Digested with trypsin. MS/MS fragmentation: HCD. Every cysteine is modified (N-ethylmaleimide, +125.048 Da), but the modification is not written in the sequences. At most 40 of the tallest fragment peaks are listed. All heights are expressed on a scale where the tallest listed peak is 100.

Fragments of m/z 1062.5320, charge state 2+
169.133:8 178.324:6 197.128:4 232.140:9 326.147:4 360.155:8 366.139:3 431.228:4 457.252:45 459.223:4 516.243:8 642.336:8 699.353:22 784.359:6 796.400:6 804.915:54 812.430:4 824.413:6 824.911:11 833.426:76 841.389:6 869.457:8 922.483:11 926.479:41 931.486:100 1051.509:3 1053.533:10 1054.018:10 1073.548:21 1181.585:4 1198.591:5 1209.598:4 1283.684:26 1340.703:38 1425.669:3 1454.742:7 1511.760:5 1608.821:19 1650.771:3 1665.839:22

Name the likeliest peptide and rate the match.
FDPVGPGNGPLFGGIGGQPGAGR
P(correct): 99%

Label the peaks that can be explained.
931.49 -> y21(2+) | 833.43 -> y19(2+) | 804.92 -> y18(2+) | 457.25 -> y5 | 926.48 -> y11 | 1340.70 -> y15 | 1283.68 -> y14 | 1665.84 -> y19 | 699.35 -> y8 | 1073.55 -> y12 | 1608.82 -> y18 | 824.91 -> y19-NH3(2+) | 1054.02 -> precursor-NH3(2+) | 1053.53 -> precursor-H2O(2+) | 232.14 -> y2 | 869.46 -> y10 | 169.13 -> int. PV-CO | 360.16 -> b3 | 516.24 -> b5 | 642.34 -> y7 | 1454.74 -> y16 | 796.40 -> y18-NH3(2+) | 784.36 -> b8 | 841.39 -> b9 | 1198.59 -> b12 | 1511.76 -> y17 | 197.13 -> int. PV | 431.23 -> a4 | 812.43 -> y9 | 459.22 -> b4 | 326.15 -> int. GPGN | 1051.51 -> b11 | 1650.77 -> b18-NH3

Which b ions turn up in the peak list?
b3, b4, b5, b8, b9, b11 and b12.

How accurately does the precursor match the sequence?
The theoretical m/z is 1062.5347, which gives an error of -2.5 ppm.

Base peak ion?
The annotation at m/z 931.486 is y21(2+), which stands for the last 21 residues (PVGPGNGPLFGGIGGQPGAGR), charge 2+.